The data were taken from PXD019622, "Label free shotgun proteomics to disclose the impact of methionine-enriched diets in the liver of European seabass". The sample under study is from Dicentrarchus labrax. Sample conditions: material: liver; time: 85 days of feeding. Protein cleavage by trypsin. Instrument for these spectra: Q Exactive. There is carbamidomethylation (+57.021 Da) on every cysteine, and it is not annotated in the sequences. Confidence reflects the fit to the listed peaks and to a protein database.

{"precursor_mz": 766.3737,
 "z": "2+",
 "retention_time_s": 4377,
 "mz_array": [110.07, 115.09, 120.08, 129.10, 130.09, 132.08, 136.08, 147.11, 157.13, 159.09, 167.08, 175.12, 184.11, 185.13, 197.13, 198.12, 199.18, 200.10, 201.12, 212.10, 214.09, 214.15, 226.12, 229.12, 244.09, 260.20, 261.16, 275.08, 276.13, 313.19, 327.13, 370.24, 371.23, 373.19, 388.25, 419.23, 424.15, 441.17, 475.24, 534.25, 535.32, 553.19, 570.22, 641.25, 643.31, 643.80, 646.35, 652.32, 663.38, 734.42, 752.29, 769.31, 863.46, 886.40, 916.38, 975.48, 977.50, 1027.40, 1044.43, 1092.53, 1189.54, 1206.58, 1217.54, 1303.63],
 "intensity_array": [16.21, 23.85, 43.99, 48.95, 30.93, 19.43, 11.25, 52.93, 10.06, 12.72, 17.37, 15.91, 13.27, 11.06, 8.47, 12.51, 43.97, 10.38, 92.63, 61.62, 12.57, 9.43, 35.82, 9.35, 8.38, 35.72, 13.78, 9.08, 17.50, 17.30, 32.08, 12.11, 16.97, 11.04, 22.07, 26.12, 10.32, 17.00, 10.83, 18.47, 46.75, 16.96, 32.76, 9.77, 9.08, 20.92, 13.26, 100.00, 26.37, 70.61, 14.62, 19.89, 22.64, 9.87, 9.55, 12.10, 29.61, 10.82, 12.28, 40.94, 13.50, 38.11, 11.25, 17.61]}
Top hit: DIPNDNEAQFQIK 99%
Formula: C66H102N18O24
Calculated monoisotopic mass: 1530.7314 Da
Explained intensity: 67%
Backbone bonds with an ion: 11 of 12
Protein's organism: Dicentrarchus labrax
Measured neutral mass: 1530.733 Da
Fragment matches:
- y1+ +K, 147.11
- y2+ +I, 260.20
- y3+ +Q, 388.25
- y4+ +F, 535.32
- y5+ +Q, 663.38
- y6+ +A, 734.42
- y7+ +E, 863.46
- y8+ +N, 977.50
- y9+ +D, 1092.53
- y10+ +N, 1206.58
- y11+ +P, 1303.63
- y11++, 652.32
- b2+ +DI, 229.12
- y1-H2O+, 129.10
- y1-NH3+, 130.09
- y3-H2O+, 370.24
- y3-NH3+, 371.23
- y5-NH3+, 646.35
- y10-NH3+, 1189.54
- y11-H2O++, 643.31
- y11-NH3++, 643.80
- a2+, 201.12
- int. PN-CO, 184.11
- int. AQ, 200.10
- int. PN, 212.10
- int. NE, 244.09
- int. QF, 276.13
- int. PND, 327.13
- int. PNDN, 441.17
- int. PNDNE, 570.22
- int. PNDNEA, 641.25
- immonium F, 120.08